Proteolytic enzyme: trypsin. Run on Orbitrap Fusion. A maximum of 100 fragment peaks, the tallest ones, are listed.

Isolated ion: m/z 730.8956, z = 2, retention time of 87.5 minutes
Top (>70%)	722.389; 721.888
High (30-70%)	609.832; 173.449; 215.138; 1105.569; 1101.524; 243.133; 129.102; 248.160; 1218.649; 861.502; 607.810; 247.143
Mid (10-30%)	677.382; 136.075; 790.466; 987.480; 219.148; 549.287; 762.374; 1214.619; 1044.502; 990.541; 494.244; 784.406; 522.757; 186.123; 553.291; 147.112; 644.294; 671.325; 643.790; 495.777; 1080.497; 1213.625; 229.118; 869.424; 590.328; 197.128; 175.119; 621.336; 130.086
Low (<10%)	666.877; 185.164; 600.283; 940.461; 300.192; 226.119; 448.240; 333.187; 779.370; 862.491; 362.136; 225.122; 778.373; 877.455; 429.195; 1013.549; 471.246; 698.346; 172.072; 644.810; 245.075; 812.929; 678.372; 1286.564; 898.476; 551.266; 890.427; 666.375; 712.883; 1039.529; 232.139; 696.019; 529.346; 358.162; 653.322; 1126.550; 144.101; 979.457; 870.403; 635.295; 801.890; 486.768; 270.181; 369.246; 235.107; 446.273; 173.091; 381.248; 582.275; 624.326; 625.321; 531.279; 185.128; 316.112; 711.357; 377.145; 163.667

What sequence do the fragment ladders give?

Precursor neutral mass is 1459.777 Da (m/z 730.8956, charge state 2+).

For the y series, read from the C-terminus and start from water plus a proton (19.018):
y1 147.112: +128.094 = K
y2 248.160: +101.048 = T
y4 448.240: +200.080 = possibly A + E, or C + P (order not shown)
y5 549.287: +101.047 = T
y6 677.382: +128.095 = K
y7 790.466: +113.084 = L/I
y8 861.502: +71.036 = A
y9 990.541: +129.039 = E
y10 1105.569: +115.028 = D
y11 1218.649: +113.080 = L/I
What remains between the final y ion and the whole peptide (MH+)? 242.13 = possibly E + L/I, or K + N (order not shown)

b series, read from the N-terminus, beginning at a proton (1.007):
b2 243.133: +242.126 = possibly E + L/I, or K + N (order not shown)
b4 471.246: +228.113 = possibly D + L/I, or E + V, or M + P (order not shown)
b5 600.283: +129.037 = E
b6 671.325: +71.042 = A
b7 784.406: +113.081 = L/I
b9 1013.549: +229.143 = possibly K + T (order not shown)
b11 1213.625: +200.076 = possibly A + E, or C + P (order not shown)
Final b -> MH+ less water: 229.15 = possibly K + T (order not shown)

These singly charged ions give only part of the sequence: <gap 242.126>LDEALKT<gap 200.076>TK. I and L are not distinguished.

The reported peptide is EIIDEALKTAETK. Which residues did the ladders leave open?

- EI: calculated 242.127, observed 242.126
- AE: calculated 200.080, observed 200.076
The whole peptide comes to 1459.777 Da, against 1459.777 measured.

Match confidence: firm, 99%
Peak identities: 129.102 is y1-H2O, 130.086 is y1-NH3, 147.112 is y1, 173.091 is int TA, 185.128 is int AL, 215.138 is a2, 225.122 is b2-H2O, 229.118 is int ID, 243.133 is b2, 245.075 is int DE, 248.160 is y2, 316.112 is int DEA, 358.162 is int IDE, 429.195 is int IDEA, 448.240 is y4, 471.246 is b4, 486.768 is y9-H2O^2, 495.777 is y9^2, 531.279 is y5-H2O, 549.287 is y5, 553.291 is y10^2, 582.275 is b5-H2O, 600.283 is b5, 609.832 is y11^2, 666.375 is y12^2, 666.877 is y12^2 M+1, 671.325 is b6, 677.382 is y6, 721.888 is parent-H2O^2, 722.389 is parent-NH3^2, 784.406 is b7, 790.466 is y7, 861.502 is y8, 990.541 is y9, 1013.549 is b9, 1105.569 is y10, 1213.625 is b11, 1218.649 is y11
Probable co-eluting peptide: FVIGGPQGDSGLTGR, charge 2, m/z 730.88; its peaks: 175.119 is y1, 232.139 is y2, 247.143 is b2, 333.187 is y3, 446.273 is y4, 590.328 is y6, 762.374 is y8, 890.427 is y9, 987.480 is y10, 1044.502 is y11, 1101.524 is y12